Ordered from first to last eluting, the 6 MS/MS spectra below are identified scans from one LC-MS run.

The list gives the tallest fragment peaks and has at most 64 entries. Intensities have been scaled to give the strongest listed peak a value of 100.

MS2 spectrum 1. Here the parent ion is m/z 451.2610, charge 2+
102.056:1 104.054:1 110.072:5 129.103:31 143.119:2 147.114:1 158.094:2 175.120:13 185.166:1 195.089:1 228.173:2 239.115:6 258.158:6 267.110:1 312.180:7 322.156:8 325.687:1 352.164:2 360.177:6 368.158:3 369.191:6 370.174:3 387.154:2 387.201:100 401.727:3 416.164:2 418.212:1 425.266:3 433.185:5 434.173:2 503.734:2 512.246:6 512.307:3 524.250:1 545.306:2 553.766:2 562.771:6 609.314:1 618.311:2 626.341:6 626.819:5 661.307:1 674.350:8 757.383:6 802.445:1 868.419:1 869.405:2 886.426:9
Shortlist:
- VKELEQR, probable, 90%
Matched intensity: 11%
Fragment assignments:
102.056 1 imm(E)
104.054 1 ?
110.072 5 ?
129.103 31 ?
143.119 2 ?
147.114 1 ?
158.094 2 y1-NH3
175.120 13 y1
185.166 1 ?
195.089 1 ?
228.173 2 b2
239.115 6 ?
258.158 6 ?
267.110 1 ?
312.180 7 ?
322.156 8 ?
325.687 1 ?
352.164 2 ?
360.177 6 ?
368.158 3 ?
369.191 6 ?
370.174 3 ?
387.154 2 ?
387.201 100 ?
401.727 3 y6++
416.164 2 ?
418.212 1 ?
425.266 3 ?
433.185 5 ?
434.173 2 ?
503.734 2 ?
512.246 6 ?
512.307 3 ?
524.250 1 ?
545.306 2 y4
553.766 2 ?
562.771 6 ?
609.314 1 ?
618.311 2 ?
626.341 6 ?
626.819 5 ?
661.307 1 ?
674.350 8 y5
757.383 6 ?
802.445 1 y6
868.419 1 ?
869.405 2 ?
886.426 9 ?

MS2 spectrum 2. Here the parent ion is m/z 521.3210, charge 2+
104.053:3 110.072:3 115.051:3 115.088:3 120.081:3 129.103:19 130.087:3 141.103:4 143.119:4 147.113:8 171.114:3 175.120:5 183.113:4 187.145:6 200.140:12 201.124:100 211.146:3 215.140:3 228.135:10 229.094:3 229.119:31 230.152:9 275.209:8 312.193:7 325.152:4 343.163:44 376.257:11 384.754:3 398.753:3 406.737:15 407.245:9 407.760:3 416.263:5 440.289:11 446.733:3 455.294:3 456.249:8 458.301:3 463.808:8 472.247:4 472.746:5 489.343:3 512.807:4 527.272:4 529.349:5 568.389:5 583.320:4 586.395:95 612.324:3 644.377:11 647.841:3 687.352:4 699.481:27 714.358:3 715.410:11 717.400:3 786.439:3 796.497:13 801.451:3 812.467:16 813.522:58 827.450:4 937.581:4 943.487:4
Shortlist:
- DLNLPLTKK, confident, 99%
Matched intensity: 75%
Fragment assignments:
104.053 3 ?
110.072 3 ?
115.051 3 ?
115.088 3 ?
120.081 3 ?
129.103 19 y1-H2O
130.087 3 y1-NH3
141.103 4 ?
143.119 4 ?
147.113 8 y1
171.114 3 ?
175.120 5 ?
183.113 4 ?
187.145 6 internal LT-CO
200.140 12 internal LN-CO
201.124 100 a2
211.146 3 internal LP
215.140 3 internal LT
228.135 10 internal LN
229.094 3 ?
229.119 31 b2
230.152 9 internal TK
275.209 8 y2
312.193 7 internal PLT
325.152 4 b3-H2O
343.163 44 b3
376.257 11 y3
384.754 3 ?
398.753 3 y7-NH3++
406.737 15 ?
407.245 9 ?
407.760 3 ?
416.263 5 ?
440.289 11 internal PLTK
446.733 3 ?
455.294 3 y8-NH3++
456.249 8 b4
458.301 3 ?
463.808 8 y8++
472.247 4 ?
472.746 5 ?
489.343 3 y4
512.807 4 prec-NH3++
527.272 4 ?
529.349 5 ?
568.389 5 y5-H2O
583.320 4 ?
586.395 95 y5
612.324 3 ?
644.377 11 ?
647.841 3 ?
687.352 4 ?
699.481 27 y6
714.358 3 ?
715.410 11 ?
717.400 3 ?
786.439 3 ?
796.497 13 y7-NH3
801.451 3 ?
812.467 16 ?
813.522 58 y7
827.450 4 ?
937.581 4 ?
943.487 4 ?

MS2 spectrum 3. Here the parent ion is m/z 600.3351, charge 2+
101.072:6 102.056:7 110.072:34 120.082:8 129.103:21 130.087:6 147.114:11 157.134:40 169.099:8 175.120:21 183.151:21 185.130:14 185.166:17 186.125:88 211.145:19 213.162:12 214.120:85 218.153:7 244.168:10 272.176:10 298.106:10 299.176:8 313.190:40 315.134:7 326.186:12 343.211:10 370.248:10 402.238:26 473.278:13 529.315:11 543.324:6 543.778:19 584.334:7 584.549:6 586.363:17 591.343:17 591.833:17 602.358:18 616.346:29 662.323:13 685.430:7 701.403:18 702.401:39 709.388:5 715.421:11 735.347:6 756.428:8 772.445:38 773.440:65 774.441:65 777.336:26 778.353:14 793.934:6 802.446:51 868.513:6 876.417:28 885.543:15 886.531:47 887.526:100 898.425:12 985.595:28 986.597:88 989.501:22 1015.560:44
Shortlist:
- QGELSVLAPSAK, probable, 90%
Matched intensity: 17%
Fragment assignments:
101.072 6 a1
102.056 7 imm(E)
110.072 34 ?
120.082 8 ?
129.103 21 y1-H2O
130.087 6 y1-NH3
147.114 11 y1
157.134 40 ?
169.099 8 ?
175.120 21 ?
183.151 21 ?
185.130 14 ?
185.166 17 ?
186.125 88 ?
211.145 19 ?
213.162 12 ?
214.120 85 ?
218.153 7 y2
244.168 10 ?
272.176 10 ?
298.106 10 b3-NH3
299.176 8 ?
313.190 40 ?
315.134 7 b3
326.186 12 ?
343.211 10 y7++
370.248 10 ?
402.238 26 y4
473.278 13 y5
529.315 11 ?
543.324 6 ?
543.778 19 ?
584.334 7 ?
584.549 6 ?
586.363 17 y6
591.343 17 prec-H2O++
591.833 17 prec-NH3++
602.358 18 ?
616.346 29 ?
662.323 13 ?
685.430 7 y7
701.403 18 ?
702.401 39 ?
709.388 5 b7-H2O
715.421 11 ?
735.347 6 ?
756.428 8 ?
772.445 38 y8
773.440 65 ?
774.441 65 ?
777.336 26 ?
778.353 14 ?
793.934 6 ?
802.446 51 ?
868.513 6 y9-NH3
876.417 28 ?
885.543 15 y9
886.531 47 ?
887.526 100 ?
898.425 12 ?
985.595 28 ?
986.597 88 ?
989.501 22 ?
1015.560 44 ?
Probable second peptide in the scan: AIGGVSVSGPSIR, 2+, precursor 600.34. Ions: y1 (175.120) | b2 (185.130) | b4 (299.176) | y5 (529.315) | y6 (616.346) | y7 (715.421) | y8 (802.446) | y11 (1015.560)

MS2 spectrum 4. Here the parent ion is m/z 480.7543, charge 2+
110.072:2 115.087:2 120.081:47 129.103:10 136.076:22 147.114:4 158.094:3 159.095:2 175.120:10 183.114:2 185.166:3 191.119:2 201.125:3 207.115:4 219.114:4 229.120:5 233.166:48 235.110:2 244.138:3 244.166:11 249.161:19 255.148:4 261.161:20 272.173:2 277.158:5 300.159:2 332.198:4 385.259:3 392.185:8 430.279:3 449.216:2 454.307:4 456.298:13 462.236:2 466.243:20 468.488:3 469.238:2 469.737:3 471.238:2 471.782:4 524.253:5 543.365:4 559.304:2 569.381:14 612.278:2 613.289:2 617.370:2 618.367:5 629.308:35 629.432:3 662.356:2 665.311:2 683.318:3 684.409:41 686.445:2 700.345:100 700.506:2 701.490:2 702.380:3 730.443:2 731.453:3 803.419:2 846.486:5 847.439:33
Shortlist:
- LFAYGSFR, probable, 95%
Matched intensity: 56%
Fragment assignments:
110.072 2 ?
115.087 2 ?
120.081 47 imm(F)
129.103 10 ?
136.076 22 imm(Y)
147.114 4 ?
158.094 3 y1-NH3
159.095 2 ?
175.120 10 y1
183.114 2 ?
185.166 3 ?
191.119 2 internal FA-CO
201.125 3 ?
207.115 4 internal AY-CO
219.114 4 internal FA
229.120 5 ?
233.166 48 a2
235.110 2 internal AY
244.138 3 ?
244.166 11 ?
249.161 19 ?
255.148 4 ?
261.161 20 b2
272.173 2 ?
277.158 5 ?
300.159 2 ?
332.198 4 b3
385.259 3 ?
392.185 8 ?
430.279 3 ?
449.216 2 y4-NH3
454.307 4 ?
456.298 13 ?
462.236 2 ?
466.243 20 y4
468.488 3 ?
469.238 2 ?
469.737 3 ?
471.238 2 ?
471.782 4 ?
524.253 5 ?
543.365 4 ?
559.304 2 ?
569.381 14 ?
612.278 2 y5-NH3
613.289 2 ?
617.370 2 ?
618.367 5 ?
629.308 35 y5
629.432 3 ?
662.356 2 ?
665.311 2 ?
683.318 3 y6-NH3
684.409 41 ?
686.445 2 ?
700.345 100 y6
700.506 2 ?
701.490 2 ?
702.380 3 ?
730.443 2 ?
731.453 3 ?
803.419 2 ?
846.486 5 ?
847.439 33 ?

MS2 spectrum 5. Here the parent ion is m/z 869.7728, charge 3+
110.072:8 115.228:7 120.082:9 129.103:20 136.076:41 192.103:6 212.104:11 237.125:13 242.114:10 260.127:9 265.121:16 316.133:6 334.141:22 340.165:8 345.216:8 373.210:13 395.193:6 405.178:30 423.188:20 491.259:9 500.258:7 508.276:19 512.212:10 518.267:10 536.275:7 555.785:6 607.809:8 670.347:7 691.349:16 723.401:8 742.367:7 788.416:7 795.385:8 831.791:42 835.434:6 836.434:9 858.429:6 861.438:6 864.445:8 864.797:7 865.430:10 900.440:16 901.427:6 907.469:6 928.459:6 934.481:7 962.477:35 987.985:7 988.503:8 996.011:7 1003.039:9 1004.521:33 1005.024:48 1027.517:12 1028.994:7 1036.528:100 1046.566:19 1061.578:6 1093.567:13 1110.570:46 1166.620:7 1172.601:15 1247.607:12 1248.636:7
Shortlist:
- YTSALPNQGDLSLHPIGTGPFM[Oxidation]FK, probable, 90%
Matched intensity: 63%
Fragment assignments:
110.072 8 imm(H)
115.228 7 ?
120.082 9 imm(F)
129.103 20 y1-H2O
136.076 41 imm(Y)
192.103 6 ?
212.104 11 internal PN
237.125 13 a2
242.114 10 internal TSA-H2O
260.127 9 internal TSA
265.121 16 b2
316.133 6 ?
334.141 22 b3-H2O
340.165 8 internal PNQ
345.216 8 ?
373.210 13 internal TSAL
395.193 6 a4
405.178 30 b4-H2O
423.188 20 b4
491.259 9 ?
500.258 7 ?
508.276 19 ?
512.212 10 internal PNQGD
518.267 10 b5-H2O
536.275 7 b5
555.785 6 y10++
607.809 8 ?
670.347 7 ?
691.349 16 ?
723.401 8 ?
742.367 7 y6
788.416 7 ?
795.385 8 ?
831.791 42 ?
835.434 6 ?
836.434 9 y8-CH4SO
858.429 6 y16-NH3++
861.438 6 ?
864.445 8 ?
864.797 7 ?
865.430 10 ?
900.440 16 y8
901.427 6 ?
907.469 6 ?
928.459 6 ?
934.481 7 ?
962.477 35 ?
987.985 7 y18++
988.503 8 ?
996.011 7 ?
1003.039 9 ?
1004.521 33 y19-CH4SO++
1005.024 48 y19-CH4SO++ 13C
1027.517 12 y19-H2O++
1028.994 7 ?
1036.528 100 y19++
1046.566 19 ?
1061.578 6 ?
1093.567 13 y10-NH3
1110.570 46 y10
1166.620 7 ?
1172.601 15 ?
1247.607 12 b12
1248.636 7 ?

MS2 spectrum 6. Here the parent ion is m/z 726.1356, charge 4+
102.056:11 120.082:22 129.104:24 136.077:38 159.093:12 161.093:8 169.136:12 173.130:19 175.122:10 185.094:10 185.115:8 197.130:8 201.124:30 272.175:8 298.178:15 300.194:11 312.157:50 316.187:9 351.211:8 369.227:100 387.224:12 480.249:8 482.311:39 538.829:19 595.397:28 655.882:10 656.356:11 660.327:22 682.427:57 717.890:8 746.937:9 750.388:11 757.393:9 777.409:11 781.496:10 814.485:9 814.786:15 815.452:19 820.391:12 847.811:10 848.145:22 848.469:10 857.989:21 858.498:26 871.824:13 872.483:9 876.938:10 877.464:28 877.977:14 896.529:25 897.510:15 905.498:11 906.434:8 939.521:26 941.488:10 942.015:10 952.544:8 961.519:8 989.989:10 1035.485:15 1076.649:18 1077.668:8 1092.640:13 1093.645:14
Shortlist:
- TTLATWTPKGPEFSYEPVDVSLIPPR, probable, 90%
Matched intensity: 48%
Fragment assignments:
102.056 11 imm(E)
120.082 22 imm(F)
129.104 24 ?
136.077 38 imm(Y)
159.093 12 imm(W)
161.093 8 ?
169.136 12 ?
173.130 19 ?
175.122 10 y1
185.094 10 b2-H2O
185.115 8 y3++
197.130 8 ?
201.124 30 ?
272.175 8 y2
298.178 15 b3-H2O
300.194 11 internal VSL
312.157 50 internal PVD
316.187 9 b3
351.211 8 ?
369.227 100 y3
387.224 12 b4
480.249 8 ?
482.311 39 y4
538.829 19 ?
595.397 28 y5
655.882 10 ?
656.356 11 ?
660.327 22 ?
682.427 57 y6
717.890 8 ?
746.937 9 ?
750.388 11 b14-H2O++
757.393 9 b7-H2O
777.409 11 ?
781.496 10 y7
814.485 9 ?
814.786 15 ?
815.452 19 ?
820.391 12 ?
847.811 10 ?
848.145 22 ?
848.469 10 ?
857.989 21 ?
858.498 26 ?
871.824 13 ?
872.483 9 ?
876.938 10 ?
877.464 28 ?
877.977 14 ?
896.529 25 y8
897.510 15 ?
905.498 11 ?
906.434 8 ?
939.521 26 ?
941.488 10 ?
942.015 10 ?
952.544 8 ?
961.519 8 ?
989.989 10 ?
1035.485 15 ?
1076.649 18 ?
1077.668 8 ?
1092.640 13 y10
1093.645 14 y10 13C

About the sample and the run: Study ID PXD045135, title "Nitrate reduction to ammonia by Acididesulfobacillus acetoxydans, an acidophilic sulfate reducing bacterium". Organism: Acididesulfobacillus acetoxydans. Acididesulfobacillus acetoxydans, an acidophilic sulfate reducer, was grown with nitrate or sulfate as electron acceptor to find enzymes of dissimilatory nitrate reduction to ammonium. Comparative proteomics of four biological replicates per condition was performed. Recorded for this sample: strain: DSM 29876; material: cells; medium: anoxic basal medium with glycerol and yeast extract; time: mid-exponential phase; treatment: nitrate as electron acceptor (20 mM nitrate). The peptides come from proteins digested with trypsin. Setup: Orbitrap Exploris 480, HCD.